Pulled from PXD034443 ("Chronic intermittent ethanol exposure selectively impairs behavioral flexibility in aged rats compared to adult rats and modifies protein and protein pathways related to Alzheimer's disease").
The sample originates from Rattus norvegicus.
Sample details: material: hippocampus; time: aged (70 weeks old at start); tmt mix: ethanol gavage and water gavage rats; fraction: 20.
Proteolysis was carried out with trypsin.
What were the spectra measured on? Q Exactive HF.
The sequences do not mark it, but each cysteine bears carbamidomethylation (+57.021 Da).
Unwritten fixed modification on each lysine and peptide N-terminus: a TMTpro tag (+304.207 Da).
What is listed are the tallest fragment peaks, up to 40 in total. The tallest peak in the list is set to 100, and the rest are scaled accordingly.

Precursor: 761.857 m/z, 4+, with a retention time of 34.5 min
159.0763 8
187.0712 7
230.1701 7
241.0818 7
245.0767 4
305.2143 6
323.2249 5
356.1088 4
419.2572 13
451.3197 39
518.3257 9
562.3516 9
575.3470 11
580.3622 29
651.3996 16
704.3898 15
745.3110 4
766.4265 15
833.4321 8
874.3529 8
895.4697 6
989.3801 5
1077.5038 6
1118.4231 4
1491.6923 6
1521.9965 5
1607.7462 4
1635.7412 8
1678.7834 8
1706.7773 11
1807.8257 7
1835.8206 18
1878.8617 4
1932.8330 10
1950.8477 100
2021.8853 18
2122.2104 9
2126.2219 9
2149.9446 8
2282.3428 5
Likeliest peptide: NVGEEEDEERGSAEDAQEDAEK
Match confidence: almost certain
Backbone bonds with an ion: 17 of 21 | Protein: C-type lectin domain containing 16A (Clec16a, A0A8I5ZW56) | Position in protein: 393-414 | Taxon: Rattus norvegicus | Observed mass: 3043.399 Da | Residues whose order the peaks leave open: E6-D7, E8-R10, G11-S12
What each peak is: 159.0763 = internal SA | 187.0712 = internal GE | 245.0767 = internal ED | 305.2143 = cleaved tag | 419.2572 = b1 | 451.3197 = y1 | 518.3257 = b2 | 562.3516 = y2-H2O | 575.3470 = b3 | 580.3622 = y2 | 651.3996 = y3 | 704.3898 = b4 | 766.4265 = y4 | 833.4321 = b5 | 895.4697 = y5 | 1077.5038 = b7 | 1491.6923 = b10 | 1607.7462 = a12 | 1635.7412 = b12 | 1678.7834 = a13 | 1706.7773 = b13 | 1807.8257 = a14 | 1835.8206 = b14 | 1932.8330 = b15-H2O | 1950.8477 = b15 | 2021.8853 = b16 | 2149.9446 = b17